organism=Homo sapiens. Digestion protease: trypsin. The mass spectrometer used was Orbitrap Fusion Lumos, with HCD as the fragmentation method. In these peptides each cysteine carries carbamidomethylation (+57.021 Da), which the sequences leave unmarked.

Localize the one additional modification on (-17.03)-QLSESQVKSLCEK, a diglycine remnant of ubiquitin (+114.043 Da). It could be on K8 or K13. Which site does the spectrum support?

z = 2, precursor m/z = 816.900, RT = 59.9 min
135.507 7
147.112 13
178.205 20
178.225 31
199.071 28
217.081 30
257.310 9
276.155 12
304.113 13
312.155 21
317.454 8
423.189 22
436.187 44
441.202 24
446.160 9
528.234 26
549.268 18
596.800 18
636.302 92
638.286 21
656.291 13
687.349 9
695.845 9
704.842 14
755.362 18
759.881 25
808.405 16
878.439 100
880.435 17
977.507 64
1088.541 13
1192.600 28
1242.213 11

With the modification at K8, the peptide reads (-17.03)-QLSESQVK(+114.04)SLCEK. Modification at K8 explains y3 at 436.187, y4 at 549.268 and y5 at 636.302; modification at K13 does not.

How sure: 0.99
Matched peaks: y1 (147.112) | int. SE-H2O (199.071) | int. SE (217.081) | y2 (276.155) | int. SES (304.113) | b3 (312.155) | b4-H2O (423.189) | y3 (436.187) | b4 (441.202) | b5 (528.234) | y4 (549.268) | y9(2+) (596.800) | y5 (636.302) | b6-H2O (638.286) | b6 (656.291) | y11-H2O(2+) (695.845) | y11(2+) (704.842) | b7 (755.362) | y6 (878.439) | y7 (977.507) | y8-NH3 (1088.541) | y9 (1192.600)